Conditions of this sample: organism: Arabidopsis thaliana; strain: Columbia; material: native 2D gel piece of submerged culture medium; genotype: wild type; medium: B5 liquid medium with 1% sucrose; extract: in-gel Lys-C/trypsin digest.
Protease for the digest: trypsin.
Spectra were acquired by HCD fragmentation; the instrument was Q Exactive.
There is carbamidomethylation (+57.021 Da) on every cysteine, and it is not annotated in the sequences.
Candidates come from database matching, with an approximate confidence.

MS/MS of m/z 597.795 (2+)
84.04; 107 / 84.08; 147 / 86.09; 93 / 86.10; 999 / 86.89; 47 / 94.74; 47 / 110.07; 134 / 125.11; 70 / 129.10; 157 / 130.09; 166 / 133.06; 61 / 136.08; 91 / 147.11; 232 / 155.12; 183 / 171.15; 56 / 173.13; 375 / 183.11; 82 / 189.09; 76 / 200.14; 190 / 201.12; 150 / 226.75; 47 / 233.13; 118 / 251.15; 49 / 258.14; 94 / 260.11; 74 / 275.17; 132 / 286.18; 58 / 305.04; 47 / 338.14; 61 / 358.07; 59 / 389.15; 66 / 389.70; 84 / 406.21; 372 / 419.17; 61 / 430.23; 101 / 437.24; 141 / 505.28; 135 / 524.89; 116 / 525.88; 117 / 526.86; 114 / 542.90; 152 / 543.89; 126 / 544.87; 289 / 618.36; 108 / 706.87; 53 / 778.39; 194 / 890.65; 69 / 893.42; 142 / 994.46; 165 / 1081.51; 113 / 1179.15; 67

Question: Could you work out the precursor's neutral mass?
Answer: 1193.575 Da, where the mass equals 2 times (m/z − 1.00728).

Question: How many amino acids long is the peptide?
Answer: Length: 10 residues.

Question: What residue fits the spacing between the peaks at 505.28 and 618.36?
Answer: A difference of 113.08 is observed; it matches leucine or isoleucine (L/I), residue mass 113.08.

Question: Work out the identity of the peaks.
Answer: 147.11 y1+ +K, 275.17 y2+ +Q, 406.21 y3+ +M, 505.28 y4+ +V, 618.36 y5+ +L, 778.39 y6+ +C, 389.70 y6++, 893.42 y7+ +D, 994.46 y8+ +T, 1081.51 y9+ +S, 201.12 b2+ +LS, 129.10 y1-H2O+, 130.09 y1-NH3+, 258.14 y2-NH3+, 183.11 b2-H2O+, 173.13 a2+, 189.09 int. ST, 260.11 int. MQ, 389.15 int. DCL, 84.04 imm Q-NH3, 84.08 imm K-NH3, 86.10 imm L/I

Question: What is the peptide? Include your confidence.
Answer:
1) LSTDCLVMQK (prob. 0.99)

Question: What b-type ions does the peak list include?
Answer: b2.

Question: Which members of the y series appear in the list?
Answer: y1, y2, y3, y4, y5, y6, y7, y8 and y9.

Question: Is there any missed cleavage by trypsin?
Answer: No, none.